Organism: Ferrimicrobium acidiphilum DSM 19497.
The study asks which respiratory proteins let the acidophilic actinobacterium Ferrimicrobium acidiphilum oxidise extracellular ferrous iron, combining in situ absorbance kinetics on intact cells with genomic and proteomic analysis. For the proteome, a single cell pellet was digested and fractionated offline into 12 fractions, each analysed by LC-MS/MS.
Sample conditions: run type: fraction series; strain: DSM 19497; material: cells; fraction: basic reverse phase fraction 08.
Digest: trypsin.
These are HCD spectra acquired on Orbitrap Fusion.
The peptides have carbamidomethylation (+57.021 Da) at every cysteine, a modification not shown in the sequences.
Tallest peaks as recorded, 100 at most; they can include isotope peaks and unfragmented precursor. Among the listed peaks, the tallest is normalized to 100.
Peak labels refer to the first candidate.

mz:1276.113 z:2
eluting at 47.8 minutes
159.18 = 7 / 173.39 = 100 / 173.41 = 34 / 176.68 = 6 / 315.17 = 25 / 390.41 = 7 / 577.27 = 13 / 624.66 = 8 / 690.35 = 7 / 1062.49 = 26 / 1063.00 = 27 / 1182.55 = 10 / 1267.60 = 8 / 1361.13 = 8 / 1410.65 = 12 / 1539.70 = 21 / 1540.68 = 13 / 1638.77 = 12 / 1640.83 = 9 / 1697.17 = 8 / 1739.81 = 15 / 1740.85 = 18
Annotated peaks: 577.27 = y4, 690.35 = y5 +I, 1182.55 = y9, 1410.65 = y11 +DI, 1539.70 = y12 +E, 1638.77 = y13 +V, 1739.81 = y14 +T, 1062.49 = y18 2+, 315.17 = b3 +TVN, 1267.60 = prec-NH3 2+, 1063.00 = y18 2+ isotope
Ranked matches:
* TVNLPESATVEDIEEAYIESWR: 90%
PTMs: none | Chemical formula: C112H171N27O41 | Matched intensity: 45% | Backbone bonds with an ion: 9 of 21